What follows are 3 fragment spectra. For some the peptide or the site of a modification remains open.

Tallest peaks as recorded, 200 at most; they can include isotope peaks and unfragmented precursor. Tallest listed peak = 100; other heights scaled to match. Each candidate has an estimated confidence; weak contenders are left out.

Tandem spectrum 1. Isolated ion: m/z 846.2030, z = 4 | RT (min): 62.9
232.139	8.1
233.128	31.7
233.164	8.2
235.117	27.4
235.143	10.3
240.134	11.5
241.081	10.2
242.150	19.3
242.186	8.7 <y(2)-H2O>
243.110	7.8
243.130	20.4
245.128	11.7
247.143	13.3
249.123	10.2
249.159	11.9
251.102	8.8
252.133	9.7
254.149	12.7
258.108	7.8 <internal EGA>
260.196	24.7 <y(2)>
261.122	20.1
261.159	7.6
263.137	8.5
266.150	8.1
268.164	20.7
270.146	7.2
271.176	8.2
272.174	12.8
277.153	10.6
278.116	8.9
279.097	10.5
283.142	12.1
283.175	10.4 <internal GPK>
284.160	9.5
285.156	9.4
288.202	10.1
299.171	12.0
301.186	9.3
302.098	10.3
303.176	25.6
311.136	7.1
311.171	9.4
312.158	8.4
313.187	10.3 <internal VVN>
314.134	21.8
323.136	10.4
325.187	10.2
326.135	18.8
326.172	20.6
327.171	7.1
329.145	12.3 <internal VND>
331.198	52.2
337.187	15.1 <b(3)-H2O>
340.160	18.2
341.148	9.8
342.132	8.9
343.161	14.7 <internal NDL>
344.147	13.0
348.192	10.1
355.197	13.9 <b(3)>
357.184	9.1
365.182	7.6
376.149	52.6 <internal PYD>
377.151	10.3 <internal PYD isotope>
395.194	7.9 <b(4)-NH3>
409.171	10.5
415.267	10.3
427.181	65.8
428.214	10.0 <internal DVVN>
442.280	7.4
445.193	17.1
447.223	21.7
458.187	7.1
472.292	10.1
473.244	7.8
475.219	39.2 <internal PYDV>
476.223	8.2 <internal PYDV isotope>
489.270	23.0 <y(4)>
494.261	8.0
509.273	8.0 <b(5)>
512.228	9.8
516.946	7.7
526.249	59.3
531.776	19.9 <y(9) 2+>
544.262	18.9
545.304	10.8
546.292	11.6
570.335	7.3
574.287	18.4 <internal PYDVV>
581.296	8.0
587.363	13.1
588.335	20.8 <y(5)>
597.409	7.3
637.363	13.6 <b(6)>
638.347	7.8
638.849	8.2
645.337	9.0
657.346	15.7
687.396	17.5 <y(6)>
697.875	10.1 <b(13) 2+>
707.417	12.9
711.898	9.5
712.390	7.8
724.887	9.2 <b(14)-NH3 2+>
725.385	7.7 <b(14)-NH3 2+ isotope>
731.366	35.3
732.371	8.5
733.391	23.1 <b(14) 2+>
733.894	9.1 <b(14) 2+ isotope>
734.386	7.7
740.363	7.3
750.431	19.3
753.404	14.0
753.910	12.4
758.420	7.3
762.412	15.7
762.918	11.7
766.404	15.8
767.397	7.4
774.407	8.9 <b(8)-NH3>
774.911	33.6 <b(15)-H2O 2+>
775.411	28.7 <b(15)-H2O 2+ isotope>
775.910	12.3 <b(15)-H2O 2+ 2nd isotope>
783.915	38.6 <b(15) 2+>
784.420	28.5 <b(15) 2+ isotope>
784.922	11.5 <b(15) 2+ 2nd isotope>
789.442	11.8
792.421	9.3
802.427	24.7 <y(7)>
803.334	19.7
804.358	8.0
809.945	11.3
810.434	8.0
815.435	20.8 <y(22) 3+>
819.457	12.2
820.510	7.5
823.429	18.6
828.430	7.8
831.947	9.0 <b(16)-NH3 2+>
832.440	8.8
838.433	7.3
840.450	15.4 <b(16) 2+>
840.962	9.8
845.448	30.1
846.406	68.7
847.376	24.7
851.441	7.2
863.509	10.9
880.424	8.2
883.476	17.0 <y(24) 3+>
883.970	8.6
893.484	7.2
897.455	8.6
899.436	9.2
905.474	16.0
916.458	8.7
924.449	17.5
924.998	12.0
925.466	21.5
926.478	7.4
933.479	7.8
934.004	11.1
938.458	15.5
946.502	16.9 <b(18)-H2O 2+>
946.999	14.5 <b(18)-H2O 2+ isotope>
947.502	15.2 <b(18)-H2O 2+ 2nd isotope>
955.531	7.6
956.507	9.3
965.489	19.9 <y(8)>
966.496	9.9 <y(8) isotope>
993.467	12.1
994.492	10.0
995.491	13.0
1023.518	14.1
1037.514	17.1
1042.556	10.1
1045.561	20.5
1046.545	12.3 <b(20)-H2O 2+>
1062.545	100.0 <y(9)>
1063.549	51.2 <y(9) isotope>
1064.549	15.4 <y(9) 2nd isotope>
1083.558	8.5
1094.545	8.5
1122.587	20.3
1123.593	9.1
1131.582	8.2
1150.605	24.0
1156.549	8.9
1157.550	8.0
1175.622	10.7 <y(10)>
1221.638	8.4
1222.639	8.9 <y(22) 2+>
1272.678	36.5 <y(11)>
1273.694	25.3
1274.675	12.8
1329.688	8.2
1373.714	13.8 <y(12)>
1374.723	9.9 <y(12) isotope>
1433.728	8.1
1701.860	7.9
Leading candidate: KPEGPKPGFK[Carbamyl]VEGATLETVTPIPYDVVNDLK - favoured

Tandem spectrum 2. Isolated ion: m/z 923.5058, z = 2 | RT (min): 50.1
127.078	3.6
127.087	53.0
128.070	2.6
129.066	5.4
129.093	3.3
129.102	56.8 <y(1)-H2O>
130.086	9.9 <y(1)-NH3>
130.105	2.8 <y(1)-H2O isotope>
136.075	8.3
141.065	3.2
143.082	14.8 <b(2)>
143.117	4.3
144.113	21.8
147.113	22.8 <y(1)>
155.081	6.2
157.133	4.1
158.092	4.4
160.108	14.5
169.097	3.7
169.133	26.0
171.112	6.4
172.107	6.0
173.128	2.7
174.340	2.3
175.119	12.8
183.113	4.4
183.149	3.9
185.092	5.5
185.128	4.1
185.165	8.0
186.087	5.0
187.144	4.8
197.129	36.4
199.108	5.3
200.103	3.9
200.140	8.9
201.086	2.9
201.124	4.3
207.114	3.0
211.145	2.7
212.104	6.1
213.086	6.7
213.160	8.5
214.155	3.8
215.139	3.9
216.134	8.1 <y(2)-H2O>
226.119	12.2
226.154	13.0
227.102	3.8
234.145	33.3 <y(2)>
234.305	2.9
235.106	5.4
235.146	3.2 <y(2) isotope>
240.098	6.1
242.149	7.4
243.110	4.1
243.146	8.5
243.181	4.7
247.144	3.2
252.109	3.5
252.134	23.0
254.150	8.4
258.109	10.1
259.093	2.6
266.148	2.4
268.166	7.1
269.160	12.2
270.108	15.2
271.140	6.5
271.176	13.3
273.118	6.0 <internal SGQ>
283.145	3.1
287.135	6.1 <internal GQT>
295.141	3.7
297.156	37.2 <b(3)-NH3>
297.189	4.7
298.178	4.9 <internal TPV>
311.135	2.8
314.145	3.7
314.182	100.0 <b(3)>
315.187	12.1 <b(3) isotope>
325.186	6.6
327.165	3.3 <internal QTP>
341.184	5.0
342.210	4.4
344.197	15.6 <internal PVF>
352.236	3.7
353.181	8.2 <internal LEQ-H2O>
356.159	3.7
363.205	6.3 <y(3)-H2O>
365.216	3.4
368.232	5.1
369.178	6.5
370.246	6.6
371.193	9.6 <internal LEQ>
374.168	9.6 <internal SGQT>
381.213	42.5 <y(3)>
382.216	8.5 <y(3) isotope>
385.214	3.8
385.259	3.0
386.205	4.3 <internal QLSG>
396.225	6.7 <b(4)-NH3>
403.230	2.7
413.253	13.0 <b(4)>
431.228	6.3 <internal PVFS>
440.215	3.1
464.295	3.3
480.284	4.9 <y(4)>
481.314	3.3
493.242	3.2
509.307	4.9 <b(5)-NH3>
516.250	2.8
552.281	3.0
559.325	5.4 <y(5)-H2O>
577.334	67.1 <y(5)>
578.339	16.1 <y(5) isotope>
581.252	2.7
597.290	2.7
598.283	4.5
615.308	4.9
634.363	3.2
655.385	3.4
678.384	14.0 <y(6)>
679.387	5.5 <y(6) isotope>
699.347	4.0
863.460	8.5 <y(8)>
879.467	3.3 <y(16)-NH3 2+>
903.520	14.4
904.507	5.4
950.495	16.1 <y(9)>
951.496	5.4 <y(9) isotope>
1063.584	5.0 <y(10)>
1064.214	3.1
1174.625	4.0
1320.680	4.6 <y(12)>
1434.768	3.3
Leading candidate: AAK[Carbamyl]VLEQLSGQTPVFSK - favoured; or [Carbamyl]-AAKVLEQLSGQTPVFSK - outside chance

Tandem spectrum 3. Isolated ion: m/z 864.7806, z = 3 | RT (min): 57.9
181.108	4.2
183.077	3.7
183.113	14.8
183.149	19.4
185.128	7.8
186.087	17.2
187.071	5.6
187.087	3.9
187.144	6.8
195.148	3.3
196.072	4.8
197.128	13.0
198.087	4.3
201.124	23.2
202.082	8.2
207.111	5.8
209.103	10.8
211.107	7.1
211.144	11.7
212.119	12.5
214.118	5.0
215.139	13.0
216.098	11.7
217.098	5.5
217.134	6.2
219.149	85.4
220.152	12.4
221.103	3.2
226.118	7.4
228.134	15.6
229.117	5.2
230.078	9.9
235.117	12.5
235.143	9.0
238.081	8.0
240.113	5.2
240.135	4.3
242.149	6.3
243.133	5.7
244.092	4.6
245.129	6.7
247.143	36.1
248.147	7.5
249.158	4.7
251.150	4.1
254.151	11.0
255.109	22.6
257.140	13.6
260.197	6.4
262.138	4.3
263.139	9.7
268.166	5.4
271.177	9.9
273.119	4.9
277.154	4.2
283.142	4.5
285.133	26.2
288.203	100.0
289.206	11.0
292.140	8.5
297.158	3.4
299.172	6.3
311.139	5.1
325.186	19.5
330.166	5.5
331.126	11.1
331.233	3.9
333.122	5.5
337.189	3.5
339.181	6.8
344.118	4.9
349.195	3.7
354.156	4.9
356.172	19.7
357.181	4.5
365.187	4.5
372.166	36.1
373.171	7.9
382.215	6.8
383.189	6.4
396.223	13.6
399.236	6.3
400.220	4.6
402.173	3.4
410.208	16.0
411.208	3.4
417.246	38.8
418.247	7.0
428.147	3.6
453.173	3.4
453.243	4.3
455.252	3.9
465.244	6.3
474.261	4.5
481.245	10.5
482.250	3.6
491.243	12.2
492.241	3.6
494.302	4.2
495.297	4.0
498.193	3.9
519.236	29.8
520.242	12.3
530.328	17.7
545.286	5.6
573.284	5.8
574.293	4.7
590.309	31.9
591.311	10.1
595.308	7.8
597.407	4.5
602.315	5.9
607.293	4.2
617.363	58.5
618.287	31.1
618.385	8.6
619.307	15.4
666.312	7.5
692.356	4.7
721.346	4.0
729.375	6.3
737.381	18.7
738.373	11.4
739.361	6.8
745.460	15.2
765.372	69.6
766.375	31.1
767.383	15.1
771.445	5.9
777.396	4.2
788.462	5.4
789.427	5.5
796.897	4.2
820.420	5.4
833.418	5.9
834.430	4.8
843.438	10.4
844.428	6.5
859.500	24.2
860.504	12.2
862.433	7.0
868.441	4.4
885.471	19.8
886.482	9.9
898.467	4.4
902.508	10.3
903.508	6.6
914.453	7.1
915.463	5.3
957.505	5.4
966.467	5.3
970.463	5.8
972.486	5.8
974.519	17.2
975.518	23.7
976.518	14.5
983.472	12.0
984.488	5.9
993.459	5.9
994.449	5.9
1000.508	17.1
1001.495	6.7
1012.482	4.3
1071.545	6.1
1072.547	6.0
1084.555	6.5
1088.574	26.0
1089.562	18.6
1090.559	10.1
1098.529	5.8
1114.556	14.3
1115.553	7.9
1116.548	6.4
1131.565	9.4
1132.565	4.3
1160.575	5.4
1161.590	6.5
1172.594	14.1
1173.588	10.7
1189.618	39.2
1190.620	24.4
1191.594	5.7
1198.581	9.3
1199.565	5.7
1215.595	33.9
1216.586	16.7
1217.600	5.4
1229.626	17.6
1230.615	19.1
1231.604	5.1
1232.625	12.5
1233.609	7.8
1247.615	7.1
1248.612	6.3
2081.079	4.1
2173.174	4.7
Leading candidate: not identified

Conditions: Cleavage enzyme: trypsin. Fragmented by HCD.